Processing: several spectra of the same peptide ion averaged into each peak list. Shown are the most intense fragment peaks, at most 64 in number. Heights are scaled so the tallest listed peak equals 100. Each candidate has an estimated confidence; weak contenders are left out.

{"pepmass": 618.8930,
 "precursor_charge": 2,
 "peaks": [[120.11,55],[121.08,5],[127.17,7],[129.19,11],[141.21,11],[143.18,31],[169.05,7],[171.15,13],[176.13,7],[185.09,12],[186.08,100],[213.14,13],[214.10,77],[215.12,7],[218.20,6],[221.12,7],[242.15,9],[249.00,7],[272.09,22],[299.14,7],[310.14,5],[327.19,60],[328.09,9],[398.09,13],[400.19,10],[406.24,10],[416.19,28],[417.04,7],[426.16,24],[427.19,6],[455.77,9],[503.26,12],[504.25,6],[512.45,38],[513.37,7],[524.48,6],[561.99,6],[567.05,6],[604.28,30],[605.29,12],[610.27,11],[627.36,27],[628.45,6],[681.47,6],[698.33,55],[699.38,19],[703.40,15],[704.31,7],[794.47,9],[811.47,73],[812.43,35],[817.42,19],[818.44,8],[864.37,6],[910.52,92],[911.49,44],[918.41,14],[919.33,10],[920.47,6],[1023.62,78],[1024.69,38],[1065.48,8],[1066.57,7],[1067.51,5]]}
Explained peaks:
mz,ion
272.09,y2 +PR
400.19,y3 +K
627.36,y5 +NL
698.33,y6 +A
811.47,y7 +L
406.24,y7^2
910.52,y8 +V
455.77,y8^2
1023.62,y9 +I
512.45,y9^2
561.99,y10^2 +V
214.10,b2 +NV
327.19,b3 +I
426.16,b4 +V
681.47,y6-NH3
794.47,y7-NH3
310.14,b3-NH3
186.08,a2
299.14,a3
427.19,b4 isotope
628.45,y5 isotope
699.38,y6 isotope
812.43,y7 isotope
911.49,y8 isotope
1024.69,y9 isotope
Best match: NVIVLANLKPR (0.99)
PTMs: none; Order not fixed by the main ion series: N7-L8, P10-R11

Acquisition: The sample was prepared from Zea mays. Method used for fragmentation: HCD. MS2 resolution: low (0.5 m/z tolerance).